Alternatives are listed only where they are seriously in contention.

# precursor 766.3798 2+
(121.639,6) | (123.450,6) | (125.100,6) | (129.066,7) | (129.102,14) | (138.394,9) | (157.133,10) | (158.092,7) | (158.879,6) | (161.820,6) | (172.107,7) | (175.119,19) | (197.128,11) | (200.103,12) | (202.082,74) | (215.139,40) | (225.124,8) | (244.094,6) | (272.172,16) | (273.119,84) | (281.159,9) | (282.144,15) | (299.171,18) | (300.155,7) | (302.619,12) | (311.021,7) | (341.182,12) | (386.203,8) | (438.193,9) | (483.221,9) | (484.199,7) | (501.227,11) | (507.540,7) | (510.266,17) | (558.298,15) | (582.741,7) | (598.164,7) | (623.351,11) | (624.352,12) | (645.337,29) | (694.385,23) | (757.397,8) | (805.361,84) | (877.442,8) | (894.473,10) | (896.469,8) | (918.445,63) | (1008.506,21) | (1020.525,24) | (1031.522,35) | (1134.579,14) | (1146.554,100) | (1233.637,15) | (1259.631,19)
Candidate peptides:
  SNAIDLLC[Carbamidomethyl]SGQTPR 99%
Chemical formula: C62H106N20O23S
Calculated mass: 1530.7460 Da
Backbone bonds with an ion: 10 of 13
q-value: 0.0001
Protein: MGS-like domain-containing protein (ASPBRDRAFT_44222, A0A1L9UI06)
Order not fixed by the main ion series: S1-N2, G10-T12
Peaks accounted for: {"y1": 175.12, "y2": 272.17, "y5": 558.30, "y6": 645.34, "y7": 805.36, "y8": 918.45, "y9": 1031.52, "y10": 1146.55, "y11": 1259.63, "b2": 202.08, "b3": 273.12, "b4": 386.20, "b5": 501.23, "y1-17": 158.09, "b5-18": 483.22, "b5-17": 484.20, "internal-NAI": 299.17, "internal-AID": 300.16}

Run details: Sample origin: Aspergillus brasiliensis CBS 101740. Sample details: strain: CBS 101740; material: conidia; treatment: untreated control; dose: 0 J/cm2. The digesting enzyme was trypsin. The mass spectrometer used for acquisition was Q Exactive HF.